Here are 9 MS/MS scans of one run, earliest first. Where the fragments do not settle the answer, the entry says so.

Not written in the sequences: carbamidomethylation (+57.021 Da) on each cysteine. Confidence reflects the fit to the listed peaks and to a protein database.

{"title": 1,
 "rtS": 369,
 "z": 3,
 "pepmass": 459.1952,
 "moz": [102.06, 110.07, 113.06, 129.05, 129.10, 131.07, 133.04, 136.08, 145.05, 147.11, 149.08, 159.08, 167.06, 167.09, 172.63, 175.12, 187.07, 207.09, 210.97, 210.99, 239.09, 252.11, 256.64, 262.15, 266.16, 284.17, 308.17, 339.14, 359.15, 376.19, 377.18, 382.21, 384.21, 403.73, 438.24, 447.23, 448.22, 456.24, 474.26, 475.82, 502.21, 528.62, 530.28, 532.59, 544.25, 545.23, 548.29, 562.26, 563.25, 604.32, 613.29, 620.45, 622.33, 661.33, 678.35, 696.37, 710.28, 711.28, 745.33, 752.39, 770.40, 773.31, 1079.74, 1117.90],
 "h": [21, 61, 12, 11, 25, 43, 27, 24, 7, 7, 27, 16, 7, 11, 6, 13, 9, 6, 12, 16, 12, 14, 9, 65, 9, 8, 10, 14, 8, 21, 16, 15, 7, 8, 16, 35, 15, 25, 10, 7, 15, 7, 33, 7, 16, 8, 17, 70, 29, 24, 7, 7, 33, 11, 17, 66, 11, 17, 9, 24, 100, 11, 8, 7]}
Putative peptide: unassigned

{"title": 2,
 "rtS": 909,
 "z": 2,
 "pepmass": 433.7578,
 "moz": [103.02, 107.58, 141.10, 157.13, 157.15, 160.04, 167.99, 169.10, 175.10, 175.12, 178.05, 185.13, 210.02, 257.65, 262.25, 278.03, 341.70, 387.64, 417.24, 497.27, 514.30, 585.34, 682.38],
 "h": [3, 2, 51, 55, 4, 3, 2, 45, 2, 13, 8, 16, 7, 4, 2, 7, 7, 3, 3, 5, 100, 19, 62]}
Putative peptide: ALPAPIER
How sure: fairly high
Peak identities:
175.12 y1
417.24 y3
514.30 y4
257.65 y4++
585.34 y5
682.38 y6
341.70 y6++
185.13 b2
497.27 y4-NH3
157.13 a2
141.10 int(PA-CO)
169.10 int(PA)

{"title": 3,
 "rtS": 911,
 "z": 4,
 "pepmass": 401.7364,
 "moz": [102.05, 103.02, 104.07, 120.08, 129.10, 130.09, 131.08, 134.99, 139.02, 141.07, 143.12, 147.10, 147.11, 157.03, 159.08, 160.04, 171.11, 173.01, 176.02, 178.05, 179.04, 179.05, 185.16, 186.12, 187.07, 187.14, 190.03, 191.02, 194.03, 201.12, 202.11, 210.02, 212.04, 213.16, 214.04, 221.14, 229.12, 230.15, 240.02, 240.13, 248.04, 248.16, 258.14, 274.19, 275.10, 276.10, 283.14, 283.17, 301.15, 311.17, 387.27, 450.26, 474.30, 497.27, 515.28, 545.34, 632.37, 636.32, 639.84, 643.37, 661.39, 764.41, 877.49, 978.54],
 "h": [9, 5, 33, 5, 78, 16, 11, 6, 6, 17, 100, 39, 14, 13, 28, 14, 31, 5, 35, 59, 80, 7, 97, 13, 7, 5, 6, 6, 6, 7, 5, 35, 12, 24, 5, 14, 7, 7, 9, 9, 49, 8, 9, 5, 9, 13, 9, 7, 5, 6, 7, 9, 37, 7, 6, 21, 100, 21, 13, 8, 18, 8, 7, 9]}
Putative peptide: EKEKVSTAVLSITAK
How sure: medium
Other candidates: VLIPIHEANRDAKK (very low)
Peak identities, taking the likeliest candidate:
147.11 y1
545.34 y11++
258.14 b2
515.28 b4
643.37 b12++
129.10 y1-H2O
130.09 y1-NH3
201.12 y2-NH3
240.13 b2-H2O
497.27 b4-H2O
102.05 a1
230.15 a2

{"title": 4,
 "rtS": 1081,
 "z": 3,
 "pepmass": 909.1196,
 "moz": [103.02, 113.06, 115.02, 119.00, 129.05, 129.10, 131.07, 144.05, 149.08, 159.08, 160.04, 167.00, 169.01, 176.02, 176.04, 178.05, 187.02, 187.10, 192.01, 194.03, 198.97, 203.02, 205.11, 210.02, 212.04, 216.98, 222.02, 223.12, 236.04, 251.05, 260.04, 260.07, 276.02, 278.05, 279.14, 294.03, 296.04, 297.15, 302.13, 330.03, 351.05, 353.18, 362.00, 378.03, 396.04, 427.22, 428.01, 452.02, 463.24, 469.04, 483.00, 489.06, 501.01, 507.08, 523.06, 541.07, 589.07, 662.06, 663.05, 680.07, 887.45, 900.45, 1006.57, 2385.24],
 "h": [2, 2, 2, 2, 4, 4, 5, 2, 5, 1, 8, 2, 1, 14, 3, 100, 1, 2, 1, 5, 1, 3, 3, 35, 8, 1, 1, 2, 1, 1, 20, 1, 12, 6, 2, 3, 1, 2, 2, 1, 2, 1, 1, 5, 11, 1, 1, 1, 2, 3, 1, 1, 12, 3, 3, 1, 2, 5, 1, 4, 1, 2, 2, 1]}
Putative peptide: no confident match

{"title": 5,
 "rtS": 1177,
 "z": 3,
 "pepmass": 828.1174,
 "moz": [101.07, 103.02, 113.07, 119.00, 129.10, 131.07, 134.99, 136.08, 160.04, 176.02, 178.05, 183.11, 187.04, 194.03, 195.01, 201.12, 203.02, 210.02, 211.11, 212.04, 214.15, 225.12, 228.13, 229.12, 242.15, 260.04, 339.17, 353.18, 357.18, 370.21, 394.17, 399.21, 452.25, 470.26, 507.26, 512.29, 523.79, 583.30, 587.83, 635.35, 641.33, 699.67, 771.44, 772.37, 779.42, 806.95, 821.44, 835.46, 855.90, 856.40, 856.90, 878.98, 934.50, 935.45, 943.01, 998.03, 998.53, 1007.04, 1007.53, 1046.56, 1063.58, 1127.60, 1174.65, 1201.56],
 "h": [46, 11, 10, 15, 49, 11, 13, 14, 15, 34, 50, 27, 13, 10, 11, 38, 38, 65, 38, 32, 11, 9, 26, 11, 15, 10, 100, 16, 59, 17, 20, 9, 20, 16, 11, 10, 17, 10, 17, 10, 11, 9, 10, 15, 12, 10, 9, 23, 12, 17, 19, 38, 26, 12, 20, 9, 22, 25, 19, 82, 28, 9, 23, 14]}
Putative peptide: EVQLQQSGPELVKPGASVKISCK
How sure: medium
Other candidates: EVQLQQSGPELVKPGASVKLSCK (very low)
Peak identities, taking the likeliest candidate:
394.17 y3
507.26 y4
635.35 y5
1046.56 y10
523.79 y10++
1174.65 y11
587.83 y11++
806.95 y15++
835.46 y16++
878.98 y17++
943.01 y18++
1007.04 y19++
1063.58 y20++
1127.60 y21++
229.12 b2
357.18 b3
470.26 b4
129.10 y1-H2O
934.50 y18-NH3++
998.03 y19-H2O++
998.53 y19-NH3++
211.11 b2-H2O
339.17 b3-H2O
452.25 b4-H2O
201.12 a2
214.15 int(QL-CO)
228.13 int(VQ)
242.15 int(QL)
370.21 int(QLQ)
101.07 imm(Q)

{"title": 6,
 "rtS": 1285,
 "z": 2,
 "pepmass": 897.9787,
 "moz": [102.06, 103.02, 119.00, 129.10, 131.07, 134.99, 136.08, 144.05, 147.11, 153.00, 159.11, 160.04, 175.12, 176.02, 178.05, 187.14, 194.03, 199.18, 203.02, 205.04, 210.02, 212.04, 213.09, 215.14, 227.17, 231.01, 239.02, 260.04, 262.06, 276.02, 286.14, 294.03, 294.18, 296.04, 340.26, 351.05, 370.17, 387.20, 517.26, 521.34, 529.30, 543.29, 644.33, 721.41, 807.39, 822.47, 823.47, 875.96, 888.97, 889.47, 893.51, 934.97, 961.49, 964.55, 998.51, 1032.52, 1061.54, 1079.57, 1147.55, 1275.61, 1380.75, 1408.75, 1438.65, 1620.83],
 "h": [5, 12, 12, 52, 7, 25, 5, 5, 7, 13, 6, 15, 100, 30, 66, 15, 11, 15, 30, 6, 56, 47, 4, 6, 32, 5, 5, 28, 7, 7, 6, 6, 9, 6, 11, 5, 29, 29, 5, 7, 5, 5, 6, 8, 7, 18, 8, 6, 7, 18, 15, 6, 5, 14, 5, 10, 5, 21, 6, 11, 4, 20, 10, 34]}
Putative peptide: LLIYGASNRYTGVPDR
How sure: fairly high
Peak identities:
175.12 y1
387.20 y3
543.29 y5
644.33 y6
807.39 y7
227.17 b2
340.26 b3
1408.75 b13
1620.83 b15
370.17 y3-NH3
1147.55 y10-NH3
1275.61 y12-NH3
1438.65 y13-NH3
199.18 a2
1380.75 a13
888.97 p-H2O++
889.47 p-NH3++
136.08 imm(Y)

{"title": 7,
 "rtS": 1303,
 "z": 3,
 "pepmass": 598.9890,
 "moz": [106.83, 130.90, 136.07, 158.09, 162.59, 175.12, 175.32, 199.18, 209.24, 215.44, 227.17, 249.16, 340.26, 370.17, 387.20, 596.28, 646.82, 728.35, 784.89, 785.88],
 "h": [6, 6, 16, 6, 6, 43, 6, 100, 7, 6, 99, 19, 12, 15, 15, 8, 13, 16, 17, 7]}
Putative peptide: LLIYGASNRYTGVPDR
How sure: fairly high
Peak identities:
175.12 y1
387.20 y3
646.82 y12++
728.35 y13++
784.89 y14++
227.17 b2
340.26 b3
158.09 y1-NH3
370.17 y3-NH3
199.18 a2
136.07 imm(Y)

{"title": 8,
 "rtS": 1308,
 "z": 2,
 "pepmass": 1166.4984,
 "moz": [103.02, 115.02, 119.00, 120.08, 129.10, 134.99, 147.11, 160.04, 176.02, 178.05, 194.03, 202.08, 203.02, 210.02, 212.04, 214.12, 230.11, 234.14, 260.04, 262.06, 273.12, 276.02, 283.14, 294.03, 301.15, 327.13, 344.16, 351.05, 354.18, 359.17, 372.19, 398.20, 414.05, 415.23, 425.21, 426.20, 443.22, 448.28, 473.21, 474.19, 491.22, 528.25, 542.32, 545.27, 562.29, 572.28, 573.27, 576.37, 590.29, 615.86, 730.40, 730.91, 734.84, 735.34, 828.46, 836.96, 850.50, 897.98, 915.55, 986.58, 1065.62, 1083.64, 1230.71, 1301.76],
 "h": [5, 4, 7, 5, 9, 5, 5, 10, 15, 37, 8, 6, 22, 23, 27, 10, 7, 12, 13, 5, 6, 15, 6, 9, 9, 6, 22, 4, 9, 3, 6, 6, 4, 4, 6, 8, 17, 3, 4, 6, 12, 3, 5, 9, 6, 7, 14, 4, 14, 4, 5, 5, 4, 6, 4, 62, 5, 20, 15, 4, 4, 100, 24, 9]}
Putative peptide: none found

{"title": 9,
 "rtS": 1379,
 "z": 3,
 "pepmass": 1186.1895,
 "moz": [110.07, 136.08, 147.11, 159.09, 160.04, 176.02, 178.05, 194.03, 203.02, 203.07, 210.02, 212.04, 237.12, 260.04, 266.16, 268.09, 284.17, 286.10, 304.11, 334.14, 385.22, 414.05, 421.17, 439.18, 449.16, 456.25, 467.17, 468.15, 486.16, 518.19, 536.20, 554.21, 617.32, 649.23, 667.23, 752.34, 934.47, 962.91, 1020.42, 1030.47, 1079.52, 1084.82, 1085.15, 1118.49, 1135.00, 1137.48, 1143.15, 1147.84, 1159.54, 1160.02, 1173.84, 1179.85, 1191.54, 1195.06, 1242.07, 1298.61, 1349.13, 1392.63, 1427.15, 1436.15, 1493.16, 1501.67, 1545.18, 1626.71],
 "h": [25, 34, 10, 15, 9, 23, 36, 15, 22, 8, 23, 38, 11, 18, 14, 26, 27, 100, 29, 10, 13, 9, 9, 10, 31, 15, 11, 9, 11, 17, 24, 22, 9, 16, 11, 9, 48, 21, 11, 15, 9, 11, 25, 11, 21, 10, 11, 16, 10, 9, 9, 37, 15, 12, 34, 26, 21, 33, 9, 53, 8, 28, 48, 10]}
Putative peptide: not identified

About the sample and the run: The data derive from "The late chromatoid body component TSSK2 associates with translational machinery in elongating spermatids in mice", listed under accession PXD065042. The sample was prepared from Mus musculus. Sample conditions: strain: C57BL/6; material: testis lysate; treatment: control mouse IgG immunoprecipitation; extract: co-immunoprecipitation on Protein G beads. Protein cleavage by trypsin. The instrument in this experiment was Q Exactive HF; ions were fragmented by HCD.